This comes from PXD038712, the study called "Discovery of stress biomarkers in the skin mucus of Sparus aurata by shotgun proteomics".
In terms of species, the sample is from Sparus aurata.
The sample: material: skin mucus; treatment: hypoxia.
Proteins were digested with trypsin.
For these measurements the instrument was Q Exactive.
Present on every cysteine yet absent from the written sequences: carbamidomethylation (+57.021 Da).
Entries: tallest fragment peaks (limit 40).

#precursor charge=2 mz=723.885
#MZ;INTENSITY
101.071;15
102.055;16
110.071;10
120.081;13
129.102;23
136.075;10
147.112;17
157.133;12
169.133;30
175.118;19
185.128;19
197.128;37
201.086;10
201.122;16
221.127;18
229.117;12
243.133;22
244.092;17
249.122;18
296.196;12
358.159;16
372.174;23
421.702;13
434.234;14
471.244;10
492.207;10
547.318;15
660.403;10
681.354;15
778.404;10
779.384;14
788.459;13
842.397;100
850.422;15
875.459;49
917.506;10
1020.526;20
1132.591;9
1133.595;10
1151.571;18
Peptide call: VPVMGLATSTQQSK (strong)
Chemical formula: C61H107N17O21S | Intensity explained: 27% | Bonds covered: 6 of 13 | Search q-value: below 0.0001 | Protein's organism: Sparus aurata | Observed mass: 1445.755 Da | Residues whose order the peaks leave open: V1-P2, G5-L6, T8-S13
What each peak is:
b2	197.128
a2	169.133
y1-H2O	129.102
y10	1020.526
y11	1151.571
y1	147.112
y8	850.422
imm(Q)	101.071
y7	779.384
b3	296.196
Likely co-fragmented peptide: LAESQEQILSATR/2 at m/z 723.38, with y1 175.118, b2 185.128, y4 434.234, y5 547.318, y6 660.403, y7 788.459, y8 917.506, y10 1132.591